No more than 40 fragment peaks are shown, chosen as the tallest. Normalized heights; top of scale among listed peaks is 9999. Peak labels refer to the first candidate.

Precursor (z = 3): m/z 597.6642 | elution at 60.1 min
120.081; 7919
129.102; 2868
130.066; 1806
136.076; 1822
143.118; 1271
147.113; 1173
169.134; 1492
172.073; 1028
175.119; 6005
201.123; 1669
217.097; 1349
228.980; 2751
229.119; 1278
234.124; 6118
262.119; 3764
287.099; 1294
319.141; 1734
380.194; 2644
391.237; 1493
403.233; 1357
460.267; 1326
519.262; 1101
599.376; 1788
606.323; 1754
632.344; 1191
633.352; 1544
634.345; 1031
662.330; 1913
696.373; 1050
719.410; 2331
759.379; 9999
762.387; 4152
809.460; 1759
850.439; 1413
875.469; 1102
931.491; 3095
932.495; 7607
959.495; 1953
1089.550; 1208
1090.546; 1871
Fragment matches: 136.076 is Y immonium, 175.119 is y1, 380.194 is y6^2+, 460.267 is y3, 606.323 is b6, 662.330 is y5, 719.410 is b7, 759.379 is y6, 959.495 is y8
Rank 1: IKGGSYIISLPSDWVR (0.90)
Elemental formula: C83H131N21O23
Calculated mass: 1789.9727 Da
Share of listed intensity explained: 30%
Measured neutral mass: 1789.971 Da

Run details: Sample conditions: organism: Metallosphaera javensis; material: whole cells; treatment: none (host monoculture). enzyme=trypsin. Instrument used: Orbitrap Exploris 480. Fragmentation used: HCD.